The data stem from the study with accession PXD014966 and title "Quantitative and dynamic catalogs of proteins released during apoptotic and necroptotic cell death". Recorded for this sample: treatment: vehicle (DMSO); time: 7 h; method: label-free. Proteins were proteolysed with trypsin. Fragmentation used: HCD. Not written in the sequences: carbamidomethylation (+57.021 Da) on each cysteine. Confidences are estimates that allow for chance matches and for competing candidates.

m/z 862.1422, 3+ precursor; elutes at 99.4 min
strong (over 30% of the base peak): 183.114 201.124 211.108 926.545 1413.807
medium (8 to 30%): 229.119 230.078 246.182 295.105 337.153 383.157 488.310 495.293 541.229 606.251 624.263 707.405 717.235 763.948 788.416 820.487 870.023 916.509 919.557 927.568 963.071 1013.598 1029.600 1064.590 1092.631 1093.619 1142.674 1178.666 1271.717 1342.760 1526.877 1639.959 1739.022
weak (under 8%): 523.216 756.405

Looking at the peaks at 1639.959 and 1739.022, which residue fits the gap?
The separation is 99.063, consistent with valine (V) at residue mass 99.068.

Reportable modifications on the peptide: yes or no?
No modification to report.

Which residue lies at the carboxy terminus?
Residue: lysine (K).

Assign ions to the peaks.
246.182: y2 | 488.310: y4 | 788.416: y7 | 916.509: y8 | 1029.600: y9 | 1142.674: y10 | 1271.717: y11 | 1342.760: y12 | 1413.807: y13 | 707.405: y13++ | 1526.877: y14 | 763.948: y14++ | 1639.959: y15 | 820.487: y15++ | 1739.022: y16 | 870.023: y16++ | 919.557: y17++ | 963.071: y18++ | 1013.598: y19++ | 1092.631: y21++ | 1178.666: y23++ | 229.119: b2 | 211.108: b2-H2O | 383.157: b4-H2O | 541.229: b6-H2O | 201.124: a2 | 230.078: internal-GDG

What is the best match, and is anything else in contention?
{"EVGDGTTSVVIIAAELLKNADELVK": "99%"}

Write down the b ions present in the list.
b2.

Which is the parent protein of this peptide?
T-complex protein 1 subunit alpha (TCP1, P17987), residues 85 to 109.

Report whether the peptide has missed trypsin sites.
Cleavage did not occur after K18; the total is 1.

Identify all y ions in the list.
y2, y4, y7, y8, y9, y10, y11, y12, y13, y14, y15, y16, y17, y18, y19, y21 and y23.